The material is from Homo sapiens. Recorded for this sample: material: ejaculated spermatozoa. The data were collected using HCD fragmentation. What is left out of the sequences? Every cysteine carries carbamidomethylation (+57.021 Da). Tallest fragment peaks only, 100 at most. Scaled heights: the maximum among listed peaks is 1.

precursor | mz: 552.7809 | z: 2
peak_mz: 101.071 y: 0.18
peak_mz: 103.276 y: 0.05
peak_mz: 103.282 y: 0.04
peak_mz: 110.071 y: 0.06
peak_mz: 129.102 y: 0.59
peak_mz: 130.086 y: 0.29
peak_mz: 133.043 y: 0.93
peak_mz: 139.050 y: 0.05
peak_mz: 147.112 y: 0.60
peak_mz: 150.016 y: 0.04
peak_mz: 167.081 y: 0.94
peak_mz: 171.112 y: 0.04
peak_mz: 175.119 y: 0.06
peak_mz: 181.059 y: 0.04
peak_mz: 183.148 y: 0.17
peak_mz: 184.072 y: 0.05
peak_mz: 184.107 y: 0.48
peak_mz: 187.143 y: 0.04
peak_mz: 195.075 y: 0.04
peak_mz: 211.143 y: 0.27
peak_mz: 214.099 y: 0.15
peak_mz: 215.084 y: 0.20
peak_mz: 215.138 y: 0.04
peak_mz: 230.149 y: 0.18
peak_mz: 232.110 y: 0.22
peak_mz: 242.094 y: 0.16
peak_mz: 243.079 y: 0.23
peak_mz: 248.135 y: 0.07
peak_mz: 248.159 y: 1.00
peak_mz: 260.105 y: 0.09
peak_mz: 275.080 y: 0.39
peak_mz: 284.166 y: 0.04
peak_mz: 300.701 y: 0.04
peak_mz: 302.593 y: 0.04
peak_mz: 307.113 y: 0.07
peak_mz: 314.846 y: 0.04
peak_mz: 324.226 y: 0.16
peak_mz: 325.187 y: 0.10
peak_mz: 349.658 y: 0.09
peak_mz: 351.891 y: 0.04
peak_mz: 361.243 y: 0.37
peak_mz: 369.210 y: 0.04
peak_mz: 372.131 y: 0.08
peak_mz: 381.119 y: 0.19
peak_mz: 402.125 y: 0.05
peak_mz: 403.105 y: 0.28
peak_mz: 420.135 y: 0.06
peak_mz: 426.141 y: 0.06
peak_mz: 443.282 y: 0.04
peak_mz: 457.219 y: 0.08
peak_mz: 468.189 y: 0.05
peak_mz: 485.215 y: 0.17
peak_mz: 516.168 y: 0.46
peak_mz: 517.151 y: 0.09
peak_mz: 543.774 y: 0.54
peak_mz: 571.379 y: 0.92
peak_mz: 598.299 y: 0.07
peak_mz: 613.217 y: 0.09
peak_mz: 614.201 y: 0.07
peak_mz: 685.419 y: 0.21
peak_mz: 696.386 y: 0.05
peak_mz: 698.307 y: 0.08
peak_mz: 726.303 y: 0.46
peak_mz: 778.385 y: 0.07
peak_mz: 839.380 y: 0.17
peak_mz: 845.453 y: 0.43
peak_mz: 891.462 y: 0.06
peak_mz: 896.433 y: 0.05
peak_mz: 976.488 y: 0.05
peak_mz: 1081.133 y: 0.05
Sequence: QMCNPIITK (prob. 99%)
PTMs: only the fixed ones | Calculated mass: 1103.5467 Da | Mass error: +0.5 ppm | Matched intensity: 74% | Bond coverage: 7 of 8 | Order taken from the database: P5-I6
Annotation:
mz,ion
101.071,a1
129.102,y1-18
130.086,y1-17
133.043,imm. C(cam)
147.112,y1
183.148,int. PI-28
187.143,int. IT-28
211.143,int. PI
215.138,int. IT
230.149,y2-18
232.110,a2
242.094,b2-18
243.079,b2-17
248.159,y2
260.105,b2
275.080,int. CN
324.226,int. PII
325.187,int. NPI
361.243,y3
372.131,int. CNP
402.125,b3-18
403.105,b3-17
420.135,b3
485.215,int. CNPI
516.168,b4-18
517.151,b4-17
543.774,prec-18^2
571.379,y5
613.217,b5-18
614.201,b5-17
685.419,y6
726.303,b6-18
839.380,b7-18
845.453,y7
976.488,y8